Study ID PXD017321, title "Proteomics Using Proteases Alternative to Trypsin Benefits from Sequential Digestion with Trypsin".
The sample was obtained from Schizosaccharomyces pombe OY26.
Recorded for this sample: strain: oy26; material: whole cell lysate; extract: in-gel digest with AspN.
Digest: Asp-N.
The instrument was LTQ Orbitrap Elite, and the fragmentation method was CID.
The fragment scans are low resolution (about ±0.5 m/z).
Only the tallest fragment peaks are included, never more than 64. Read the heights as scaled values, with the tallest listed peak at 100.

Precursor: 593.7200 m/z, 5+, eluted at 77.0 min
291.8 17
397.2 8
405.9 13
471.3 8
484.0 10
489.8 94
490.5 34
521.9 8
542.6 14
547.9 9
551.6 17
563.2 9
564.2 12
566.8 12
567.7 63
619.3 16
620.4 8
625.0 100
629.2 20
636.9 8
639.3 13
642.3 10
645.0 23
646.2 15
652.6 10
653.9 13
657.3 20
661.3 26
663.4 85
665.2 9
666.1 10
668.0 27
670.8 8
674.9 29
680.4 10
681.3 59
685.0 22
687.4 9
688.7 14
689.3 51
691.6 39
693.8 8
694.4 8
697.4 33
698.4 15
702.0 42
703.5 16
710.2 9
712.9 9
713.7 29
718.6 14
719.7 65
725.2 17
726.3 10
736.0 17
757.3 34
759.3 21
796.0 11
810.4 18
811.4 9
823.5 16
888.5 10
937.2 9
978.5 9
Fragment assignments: 810.4 = y7; 978.5 = y9 +PA; 489.8 = y9^2; 725.2 = y13^2; 694.4 = y19^3; 625.0 = b17^3; 663.4 = b18^3 +D; 680.4 = b6-NH3 or y6-NH3; 697.4 = y6 or b6; 811.4 = y7 isotope
Rank 1: DPSLRKMGTGNVFIKNLDPAIDNKALH (confidence 0.99)
Calculated mass: 2963.5651 Da; Error: -0.5 ppm; Intensity explained: 27%; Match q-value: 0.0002; From protein: Polyadenylate-binding protein, cytoplasmic and nuclear (pab1, P31209); Organism: Schizosaccharomyces pombe; Observed mass: 2963.564 Da; Residues whose order the peaks leave open: D1-G8, T9-I14, K15-L17, P19-A20, I21-H27